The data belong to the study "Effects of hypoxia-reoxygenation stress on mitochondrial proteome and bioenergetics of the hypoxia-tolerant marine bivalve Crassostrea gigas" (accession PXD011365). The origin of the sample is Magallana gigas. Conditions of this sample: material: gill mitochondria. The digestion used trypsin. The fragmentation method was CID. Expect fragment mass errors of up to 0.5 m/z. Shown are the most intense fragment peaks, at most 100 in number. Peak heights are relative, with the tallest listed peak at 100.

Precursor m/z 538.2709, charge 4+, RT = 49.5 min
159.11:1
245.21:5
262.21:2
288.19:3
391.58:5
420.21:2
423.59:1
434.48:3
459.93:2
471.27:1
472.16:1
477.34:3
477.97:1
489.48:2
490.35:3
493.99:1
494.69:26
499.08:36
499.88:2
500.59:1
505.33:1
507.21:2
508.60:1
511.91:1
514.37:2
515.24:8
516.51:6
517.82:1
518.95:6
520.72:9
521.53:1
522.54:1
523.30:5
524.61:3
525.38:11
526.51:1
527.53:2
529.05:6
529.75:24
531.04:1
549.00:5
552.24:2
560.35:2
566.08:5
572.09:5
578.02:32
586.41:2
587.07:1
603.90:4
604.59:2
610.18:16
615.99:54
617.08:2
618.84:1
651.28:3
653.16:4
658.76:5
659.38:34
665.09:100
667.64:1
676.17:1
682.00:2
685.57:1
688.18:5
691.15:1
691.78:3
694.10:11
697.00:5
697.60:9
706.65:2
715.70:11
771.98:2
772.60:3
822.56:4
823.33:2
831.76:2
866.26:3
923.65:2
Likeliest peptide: ASFNSTLEEVRAPSGDWKR (0.99)
Calculated monoisotopic mass: 2149.0552 Da
Precursor mass error: -0.3 ppm
Peak assignments:
mz,ion
288.19,b3-H2O
420.21,b4
578.02,y15 3+
615.99,y16 3+
659.38,b18 3+
665.09,y17 3+
694.10,y18 3+
715.70,y12 2+
771.98,y13 2+